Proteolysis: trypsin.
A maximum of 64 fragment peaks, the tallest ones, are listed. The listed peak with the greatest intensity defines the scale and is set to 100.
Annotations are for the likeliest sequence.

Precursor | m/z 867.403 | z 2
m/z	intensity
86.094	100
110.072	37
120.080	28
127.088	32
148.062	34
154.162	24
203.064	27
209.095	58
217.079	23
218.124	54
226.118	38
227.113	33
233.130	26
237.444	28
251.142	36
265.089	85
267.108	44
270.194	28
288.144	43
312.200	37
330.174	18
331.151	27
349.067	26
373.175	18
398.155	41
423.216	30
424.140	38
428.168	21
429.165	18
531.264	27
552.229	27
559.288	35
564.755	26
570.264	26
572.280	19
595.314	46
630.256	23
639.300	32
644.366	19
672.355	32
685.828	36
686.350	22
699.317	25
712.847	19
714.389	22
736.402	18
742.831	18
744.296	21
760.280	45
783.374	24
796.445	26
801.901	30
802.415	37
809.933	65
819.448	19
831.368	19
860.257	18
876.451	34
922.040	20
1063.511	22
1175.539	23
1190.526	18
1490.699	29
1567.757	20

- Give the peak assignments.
  265.089 is y2 +DM | 630.256 is y5 +HEV | 1175.539 is y10 | 1490.699 is y13 +SDL | 331.151 is b3 +DKS | 559.288 is b5 +DL | 672.355 is b6 +I | 819.448 is b7 +F | 876.451 is b8 +G | 685.828 is b12(2+) | 226.118 is b2-18 | 428.168 is b4-18 | 429.165 is b4-17 | 802.415 is b7-17 | 1567.757 is b14-17 | 644.366 is a6 | 86.094 is immonium L/I | 110.072 is immonium H | 120.080 is immonium F

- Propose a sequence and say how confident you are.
  DKSDLIFGVEHEVDM
Estimated confidence: 99%

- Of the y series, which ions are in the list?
  y2, y5, y10 and y13.